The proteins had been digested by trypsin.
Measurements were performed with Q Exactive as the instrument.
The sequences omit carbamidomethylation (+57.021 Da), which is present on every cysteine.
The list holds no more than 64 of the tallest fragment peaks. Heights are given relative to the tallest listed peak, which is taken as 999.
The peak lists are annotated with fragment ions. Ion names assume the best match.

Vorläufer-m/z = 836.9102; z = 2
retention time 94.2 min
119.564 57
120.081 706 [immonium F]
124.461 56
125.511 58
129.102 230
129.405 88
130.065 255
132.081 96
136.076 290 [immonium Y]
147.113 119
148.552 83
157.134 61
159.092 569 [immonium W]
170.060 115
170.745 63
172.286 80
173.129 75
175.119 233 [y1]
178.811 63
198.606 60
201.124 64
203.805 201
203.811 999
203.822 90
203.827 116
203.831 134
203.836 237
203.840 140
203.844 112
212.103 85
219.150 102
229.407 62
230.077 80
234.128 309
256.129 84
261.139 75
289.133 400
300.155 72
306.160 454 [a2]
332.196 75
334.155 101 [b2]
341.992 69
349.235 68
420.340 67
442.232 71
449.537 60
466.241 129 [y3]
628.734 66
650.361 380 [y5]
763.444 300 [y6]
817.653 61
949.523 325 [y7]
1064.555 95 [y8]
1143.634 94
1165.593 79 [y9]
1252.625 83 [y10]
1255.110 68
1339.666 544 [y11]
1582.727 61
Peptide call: WFSSTDWIAIYQR - 0.99
Calculated mass: 1671.8045 Da
Precursor error: +0.8 ppm
Explained intensity: 43%
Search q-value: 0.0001